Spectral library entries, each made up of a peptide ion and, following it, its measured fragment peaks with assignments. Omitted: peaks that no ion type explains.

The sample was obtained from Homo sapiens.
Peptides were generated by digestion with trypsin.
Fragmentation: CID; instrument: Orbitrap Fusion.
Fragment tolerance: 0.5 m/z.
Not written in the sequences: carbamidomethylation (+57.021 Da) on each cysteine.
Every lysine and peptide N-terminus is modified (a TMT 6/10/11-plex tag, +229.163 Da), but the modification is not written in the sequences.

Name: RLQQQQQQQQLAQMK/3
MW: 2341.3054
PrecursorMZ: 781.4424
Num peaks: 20
376.30 18 y1
386.36 5 b1
506.27 5 b6(2+)
507.27 26 y2
570.44 13 b7(2+)
617.25 5 y3-18
618.30 8 y3-17
627.35 5 b3
634.36 19 b8(2+)
635.30 37 y3
698.67 47 b9(2+)
706.41 67 y4
707.40 21 y4 13C
755.36 8 b4
762.50 92 b10(2+)
819.21 100 b11(2+)
845.53 4 b12-18(2+)
854.49 48 b12(2+)
918.79 17 b13(2+)
947.49 20 y6
Assignment confidence: very high

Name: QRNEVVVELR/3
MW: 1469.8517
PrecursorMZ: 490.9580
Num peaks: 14
175.14 2 y1
271.20 3 y2-17
288.26 35 y2
379.34 10 b4(2+)
428.97 6 b5(2+)
478.62 20 b6(2+)
516.32 4 y4
527.94 14 b7(2+)
592.49 100 b8(2+)
615.40 6 y5
616.49 1 y5 13C
649.00 7 b9(2+)
714.33 4 y6
715.47 2 y6 13C
Assignment confidence: very high

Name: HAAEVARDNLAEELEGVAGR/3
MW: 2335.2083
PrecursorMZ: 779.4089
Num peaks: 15
459.29 44 y5
638.42 43 b4
701.31 47 y7
737.35 42 b5
753.93 68 b12(2+)
765.09 35 y14(2+)
818.32 93 b13(2+)
830.40 91 y8
831.29 40 y8 13C
866.05 74 b14-18(2+)
874.95 47 b14(2+)
939.55 100 b15(2+)
949.94 61 y18(2+)
967.85 58 b16(2+)
985.84 68 y19(2+)
Assignment confidence: very high